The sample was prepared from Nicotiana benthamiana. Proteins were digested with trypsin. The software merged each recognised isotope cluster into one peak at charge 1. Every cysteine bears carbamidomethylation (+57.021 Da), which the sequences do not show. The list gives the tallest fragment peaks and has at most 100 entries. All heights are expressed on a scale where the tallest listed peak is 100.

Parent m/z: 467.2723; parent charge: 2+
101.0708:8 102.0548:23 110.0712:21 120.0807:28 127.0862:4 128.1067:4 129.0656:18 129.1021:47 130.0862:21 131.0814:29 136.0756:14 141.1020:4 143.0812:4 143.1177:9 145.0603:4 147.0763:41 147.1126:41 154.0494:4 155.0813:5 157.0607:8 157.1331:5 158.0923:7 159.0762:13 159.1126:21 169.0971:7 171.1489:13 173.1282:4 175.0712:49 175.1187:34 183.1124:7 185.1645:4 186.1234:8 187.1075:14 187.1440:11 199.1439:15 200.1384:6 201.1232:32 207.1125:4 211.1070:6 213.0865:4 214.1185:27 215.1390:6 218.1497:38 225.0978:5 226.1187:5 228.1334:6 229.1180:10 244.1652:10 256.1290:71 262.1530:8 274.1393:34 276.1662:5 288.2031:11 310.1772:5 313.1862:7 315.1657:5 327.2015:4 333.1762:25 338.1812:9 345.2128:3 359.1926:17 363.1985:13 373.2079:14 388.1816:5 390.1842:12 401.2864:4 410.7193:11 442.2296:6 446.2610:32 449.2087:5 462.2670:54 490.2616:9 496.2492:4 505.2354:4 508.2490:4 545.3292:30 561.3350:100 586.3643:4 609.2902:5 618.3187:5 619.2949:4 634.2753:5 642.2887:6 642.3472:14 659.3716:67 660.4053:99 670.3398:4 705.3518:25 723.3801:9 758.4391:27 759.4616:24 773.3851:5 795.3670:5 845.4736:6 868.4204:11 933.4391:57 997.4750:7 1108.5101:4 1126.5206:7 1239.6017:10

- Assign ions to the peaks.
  {"147.0763": "a2", "157.0607": "b2-H2O", "158.0923": "y1-NH3", "175.0712": "b2", "175.1187": "y1", "256.1290": "b3-H2O", "274.1393": "b3", "276.1662": "y2", "345.2128": "a4", "363.1985": "y3", "373.2079": "b4", "462.2670": "y4", "561.3350": "y5", "660.4053": "y6"}

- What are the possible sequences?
  SSVVVVSTR 99%

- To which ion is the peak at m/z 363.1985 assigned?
  Identity of m/z 363.1985: y3 - the last 3 residues (STR), charge 1+.